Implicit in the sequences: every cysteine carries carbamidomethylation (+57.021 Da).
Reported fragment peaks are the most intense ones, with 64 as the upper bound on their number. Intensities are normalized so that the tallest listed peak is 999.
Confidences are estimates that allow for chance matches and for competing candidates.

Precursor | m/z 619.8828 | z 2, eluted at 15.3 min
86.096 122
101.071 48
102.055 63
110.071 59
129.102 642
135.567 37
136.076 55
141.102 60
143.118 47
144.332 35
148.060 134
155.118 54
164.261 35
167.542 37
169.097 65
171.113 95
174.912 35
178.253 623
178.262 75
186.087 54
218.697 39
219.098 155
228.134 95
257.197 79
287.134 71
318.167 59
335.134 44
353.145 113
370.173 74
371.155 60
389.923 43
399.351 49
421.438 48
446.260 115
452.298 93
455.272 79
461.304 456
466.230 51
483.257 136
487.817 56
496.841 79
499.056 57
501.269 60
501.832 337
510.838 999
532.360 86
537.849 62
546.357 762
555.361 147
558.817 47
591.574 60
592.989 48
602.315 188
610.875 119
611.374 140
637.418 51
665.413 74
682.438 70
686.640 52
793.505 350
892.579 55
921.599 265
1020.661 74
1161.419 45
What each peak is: 148.060 y1, 219.098 y2, 318.167 y3, 446.260 y4, 228.134 b2, 455.272 b4, 665.413 b6, 793.505 b7, 921.599 b8, 461.304 b8²⁺, 1020.661 b9, 510.838 b9²⁺, 546.357 b10²⁺, 452.298 b8-H2O²⁺, 501.832 b9-H2O²⁺, 637.418 a6, 610.875 precursor-H2O²⁺, 611.374 precursor-NH3²⁺, 143.118 int VA-CO, 171.113 int VA, 186.087 int NA, 257.197 int KK, 86.096 imm(L/I), 102.055 imm(E)
Plausible peptides: {"INARPIKKVAE": "99%"}
Mods: none
Chemical formula: C55H99N17O15
Calculated monoisotopic mass: 1237.7507 Da
Intensity explained: 57%
Protein's organism: Homo sapiens
Precursor neutral mass: 1237.751 Da
Stretches of unproven order: I1-N2, A3-R4, P5-I6

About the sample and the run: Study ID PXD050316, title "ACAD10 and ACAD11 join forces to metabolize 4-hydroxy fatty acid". Origin (species): Homo sapiens. Sample details: material: cell lysate affinity pull-down; extract: anti-HA pull-down. Protease: Glu-C. MS/MS on Orbitrap Fusion Lumos, fragmentation by HCD.